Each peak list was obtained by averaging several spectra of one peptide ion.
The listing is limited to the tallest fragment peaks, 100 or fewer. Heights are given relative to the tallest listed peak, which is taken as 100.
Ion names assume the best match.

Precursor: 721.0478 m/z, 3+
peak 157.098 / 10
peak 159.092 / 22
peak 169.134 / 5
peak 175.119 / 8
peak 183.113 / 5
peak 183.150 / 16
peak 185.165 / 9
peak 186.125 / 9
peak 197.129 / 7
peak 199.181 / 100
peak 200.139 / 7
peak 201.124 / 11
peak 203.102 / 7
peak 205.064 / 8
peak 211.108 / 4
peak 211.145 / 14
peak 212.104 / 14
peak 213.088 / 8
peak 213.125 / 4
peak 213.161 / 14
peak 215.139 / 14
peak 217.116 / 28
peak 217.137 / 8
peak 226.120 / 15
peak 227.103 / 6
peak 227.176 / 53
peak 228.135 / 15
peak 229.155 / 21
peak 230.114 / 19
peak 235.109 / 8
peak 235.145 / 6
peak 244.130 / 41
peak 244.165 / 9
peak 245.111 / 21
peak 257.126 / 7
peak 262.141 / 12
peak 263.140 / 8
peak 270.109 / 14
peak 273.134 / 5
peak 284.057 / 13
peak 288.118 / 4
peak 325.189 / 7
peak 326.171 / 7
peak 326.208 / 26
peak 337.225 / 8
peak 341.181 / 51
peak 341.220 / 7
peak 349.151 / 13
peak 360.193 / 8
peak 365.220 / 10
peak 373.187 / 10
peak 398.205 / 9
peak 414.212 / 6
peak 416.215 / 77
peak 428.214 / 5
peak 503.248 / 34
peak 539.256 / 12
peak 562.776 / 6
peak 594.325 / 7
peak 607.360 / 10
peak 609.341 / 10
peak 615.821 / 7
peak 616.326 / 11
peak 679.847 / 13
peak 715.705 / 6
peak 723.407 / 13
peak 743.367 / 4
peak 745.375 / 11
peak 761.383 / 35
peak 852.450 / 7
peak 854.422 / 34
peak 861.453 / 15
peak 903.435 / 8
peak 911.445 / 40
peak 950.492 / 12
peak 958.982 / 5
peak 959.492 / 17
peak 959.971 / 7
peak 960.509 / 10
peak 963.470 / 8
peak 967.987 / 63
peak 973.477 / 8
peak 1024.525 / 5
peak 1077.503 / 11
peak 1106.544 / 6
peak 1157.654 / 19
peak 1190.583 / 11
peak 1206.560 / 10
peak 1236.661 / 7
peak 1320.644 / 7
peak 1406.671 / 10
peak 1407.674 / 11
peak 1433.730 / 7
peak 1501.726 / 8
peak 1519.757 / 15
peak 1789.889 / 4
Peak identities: y2 +DK = 262.141, y4 +PG = 416.215, y5 +S = 503.248, y6 +I = 616.326, y7 +E = 745.375, y7^2+ = 373.187, y9 +LD = 973.477, y11^2+ +TR = 615.821, y12^2+ +Q = 679.847, y13^2+ +Y = 761.383, y14^2+ +W = 854.422, y15^2+ +N = 911.445, y16^2+ +L = 967.987, y17^2+ +I = 1024.525, b2 +LI = 227.176, b16^2+ = 950.492, y2-18 = 244.130, y2-17 = 245.111, y4-18 = 398.205, y16-18^2+ = 958.982, a2 = 199.181, internal IS-18 = 183.113, internal LN-28 = 200.139, internal IS = 201.124, internal QT-18 = 212.104, internal LN = 228.135, internal QT = 230.114, internal PGD = 270.109, internal ILN = 341.220, internal LNW = 414.212, immonium W = 159.092
Rank 1: LILNWYQTRLDEISPGDK, high, 99%
PTMs: none | Cleavages seen: 13 of 17 | Protein: Ribonuclease 3 (rnc, P0A7Y0) | Protein positions: 135-152 | Stretches of unproven order: T8-R9, L10-D11, P15-G16, D17-K18

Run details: The sample material stems from Escherichia coli. For these spectra the fragmentation method was HCD.